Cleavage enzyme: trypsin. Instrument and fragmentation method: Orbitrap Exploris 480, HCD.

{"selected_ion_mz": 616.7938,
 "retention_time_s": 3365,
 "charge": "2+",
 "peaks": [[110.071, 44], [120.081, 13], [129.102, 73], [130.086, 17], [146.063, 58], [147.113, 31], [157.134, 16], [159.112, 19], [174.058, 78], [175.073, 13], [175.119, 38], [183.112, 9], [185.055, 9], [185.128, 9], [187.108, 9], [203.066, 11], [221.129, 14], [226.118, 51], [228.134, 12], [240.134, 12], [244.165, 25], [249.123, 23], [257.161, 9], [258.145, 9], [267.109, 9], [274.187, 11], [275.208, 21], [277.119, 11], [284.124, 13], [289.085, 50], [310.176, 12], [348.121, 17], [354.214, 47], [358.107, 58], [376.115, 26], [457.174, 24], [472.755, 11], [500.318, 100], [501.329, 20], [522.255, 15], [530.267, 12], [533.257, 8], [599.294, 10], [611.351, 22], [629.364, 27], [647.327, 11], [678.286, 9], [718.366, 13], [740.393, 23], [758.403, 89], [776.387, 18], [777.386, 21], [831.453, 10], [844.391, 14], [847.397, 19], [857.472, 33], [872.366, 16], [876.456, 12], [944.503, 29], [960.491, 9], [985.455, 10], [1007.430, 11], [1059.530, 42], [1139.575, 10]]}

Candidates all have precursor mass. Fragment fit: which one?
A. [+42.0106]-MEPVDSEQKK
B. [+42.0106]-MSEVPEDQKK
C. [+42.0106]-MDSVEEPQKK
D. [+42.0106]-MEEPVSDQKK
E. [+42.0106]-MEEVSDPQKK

Choice C ([+42.0106]-MDSVEEPQKK).

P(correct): 99%
Fragment ions: 129.102 y1-H2O | 130.086 y1-NH3 | 146.063 a1 | 147.113 y1 | 159.112 int SV-CO | 174.058 b1 | 175.073 int DS-CO | 185.055 int DS-H2O | 187.108 int SV | 203.066 int DS | 226.118 int PQ | 257.161 int QK | 275.208 y2 | 289.085 b2 | 348.121 a3 | 354.214 int PQK | 358.107 b3-H2O | 376.115 b3 | 457.174 b4-H2O | 472.755 y8++ | 500.318 y4 | 530.267 y9++ | 611.351 y5-H2O | 629.364 y5 | 740.393 y6-H2O | 758.403 y6 | 857.472 y7 | 944.503 y8 | 1059.530 y9